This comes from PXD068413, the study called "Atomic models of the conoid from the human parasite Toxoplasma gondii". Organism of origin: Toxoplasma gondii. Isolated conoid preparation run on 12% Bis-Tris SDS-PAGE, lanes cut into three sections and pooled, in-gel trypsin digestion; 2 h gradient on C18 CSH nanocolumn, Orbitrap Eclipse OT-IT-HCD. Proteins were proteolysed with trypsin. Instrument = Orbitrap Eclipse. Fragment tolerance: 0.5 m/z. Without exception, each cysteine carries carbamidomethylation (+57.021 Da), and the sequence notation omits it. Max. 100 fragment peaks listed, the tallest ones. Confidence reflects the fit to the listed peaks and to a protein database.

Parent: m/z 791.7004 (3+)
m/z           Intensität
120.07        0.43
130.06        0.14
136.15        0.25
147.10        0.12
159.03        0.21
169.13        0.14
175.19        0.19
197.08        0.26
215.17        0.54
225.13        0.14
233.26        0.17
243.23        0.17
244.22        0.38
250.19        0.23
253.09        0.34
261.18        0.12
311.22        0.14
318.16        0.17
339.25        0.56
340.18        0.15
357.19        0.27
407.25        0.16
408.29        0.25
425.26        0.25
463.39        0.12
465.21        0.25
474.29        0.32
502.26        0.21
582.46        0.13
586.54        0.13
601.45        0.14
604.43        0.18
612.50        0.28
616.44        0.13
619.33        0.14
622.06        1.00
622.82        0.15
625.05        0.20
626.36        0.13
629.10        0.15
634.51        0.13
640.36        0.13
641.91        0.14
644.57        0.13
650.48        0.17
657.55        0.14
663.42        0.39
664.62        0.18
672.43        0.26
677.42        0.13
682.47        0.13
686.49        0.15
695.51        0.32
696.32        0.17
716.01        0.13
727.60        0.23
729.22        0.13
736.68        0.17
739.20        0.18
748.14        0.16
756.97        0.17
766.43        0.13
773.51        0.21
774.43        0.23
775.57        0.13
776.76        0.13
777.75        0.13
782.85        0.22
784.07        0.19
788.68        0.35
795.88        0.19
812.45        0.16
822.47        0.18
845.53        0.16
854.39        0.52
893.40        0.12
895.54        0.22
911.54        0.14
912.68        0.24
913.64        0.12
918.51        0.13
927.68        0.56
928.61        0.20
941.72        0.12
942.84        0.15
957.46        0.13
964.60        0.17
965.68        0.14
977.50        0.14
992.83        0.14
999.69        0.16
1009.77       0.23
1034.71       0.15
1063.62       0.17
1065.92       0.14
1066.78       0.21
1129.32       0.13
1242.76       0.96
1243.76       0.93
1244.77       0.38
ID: ELNYFMWM(ox)PGFEWRPEPK (95%)
Mods: oxidation on M8; Formula: C113H153N25O28S2; Calculated monoisotopic mass: 2372.0758 Da; Mass error: +1.5 ppm; Backbone bonds with an ion: 12 of 17; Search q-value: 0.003; Protein match: Calmodulin (TGME49_257680, A0A125YYD4); Protein positions: 28-45; Neutral mass: 2372.079 Da; Stretches of unproven order: E1-L2, P9-F11, R14-E16
Assigned peaks:
m/z 120.07: immonium F
m/z 136.15: immonium Y
m/z 147.10: y(1)
m/z 159.03: immonium W
m/z 215.17: a(2)
m/z 225.13: b(2)-H2O
m/z 243.23: b(2)
m/z 244.22: y(2)
m/z 339.25: b(3)-H2O
m/z 357.19: b(3)
m/z 502.26: b(4)-H2O
m/z 622.06: y(10)++
m/z 626.36: y(5)
m/z 695.51: y(11)++
m/z 788.68: y(12)++
m/z 812.45: y(6)
m/z 854.39: y(13)++
m/z 927.68: y(14)++
m/z 941.72: y(7)
m/z 1065.92: y(16)++ or b(16)++
m/z 1242.76: y(10)
m/z 1243.76: y(10) isotope